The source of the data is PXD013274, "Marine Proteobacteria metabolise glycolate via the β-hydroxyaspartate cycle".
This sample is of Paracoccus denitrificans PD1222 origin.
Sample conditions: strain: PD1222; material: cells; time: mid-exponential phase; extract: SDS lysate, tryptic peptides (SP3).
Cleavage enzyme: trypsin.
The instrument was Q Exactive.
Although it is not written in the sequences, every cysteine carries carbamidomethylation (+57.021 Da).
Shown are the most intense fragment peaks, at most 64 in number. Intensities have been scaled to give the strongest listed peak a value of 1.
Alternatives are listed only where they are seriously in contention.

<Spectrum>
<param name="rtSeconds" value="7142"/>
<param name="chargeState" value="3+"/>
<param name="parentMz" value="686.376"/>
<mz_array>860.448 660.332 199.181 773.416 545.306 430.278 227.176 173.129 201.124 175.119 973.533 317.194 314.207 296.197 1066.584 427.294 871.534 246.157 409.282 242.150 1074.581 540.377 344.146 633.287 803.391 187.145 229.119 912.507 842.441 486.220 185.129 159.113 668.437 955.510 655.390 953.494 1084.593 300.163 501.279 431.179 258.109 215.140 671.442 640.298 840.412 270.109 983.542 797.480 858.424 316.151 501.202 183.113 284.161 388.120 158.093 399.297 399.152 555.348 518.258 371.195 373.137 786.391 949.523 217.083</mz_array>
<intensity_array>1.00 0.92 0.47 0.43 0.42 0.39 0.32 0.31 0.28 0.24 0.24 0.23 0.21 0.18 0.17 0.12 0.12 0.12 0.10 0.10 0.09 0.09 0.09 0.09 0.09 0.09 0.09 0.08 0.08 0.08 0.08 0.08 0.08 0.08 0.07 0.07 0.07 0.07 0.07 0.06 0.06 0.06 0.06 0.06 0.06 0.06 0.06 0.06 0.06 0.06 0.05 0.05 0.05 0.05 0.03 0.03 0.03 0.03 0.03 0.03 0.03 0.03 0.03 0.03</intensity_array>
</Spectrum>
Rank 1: ILSLLQEDATLSLDDIAAR
ID confidence: high, 99%
Competing matches: none
Bonds covered: 17 of 18 | Protein match: Transcriptional regulator, AsnC family (Pden_0653, A1AZS1) | Residues: 18-36 | Measured neutral mass: 2056.106 Da
Peak labels:
158.093  y(1)-NH3
173.129  int. LS-CO
175.119  y(1)
183.113  int. LS-H2O
185.129  int. IA
187.145  int. TL-CO
199.181  a(2)
201.124  int. LS
215.140  int. TL
227.176  b(2)
229.119  int. LD
242.150  int. LQ
246.157  y(2)
258.109  int. QE
296.197  b(3)-H2O
314.207  b(3)
316.151  int. SLD
317.194  y(3)
344.146  int. LDD
371.195  int. LQE
373.137  int. QED
399.297  a(4)
409.282  b(4)-H2O
427.294  b(4)
430.278  y(4)
431.179  int. SLDD
486.220  int. LQED
540.377  b(5)
545.306  y(5)
660.332  y(6)
668.437  b(6)
773.416  y(7)
797.480  b(7)
842.441  y(8)-H2O
860.448  y(8)
912.507  b(8)
973.533  y(9)
983.542  b(9)
1066.584  b(10)-H2O
1074.581  y(10)
1084.593  b(10)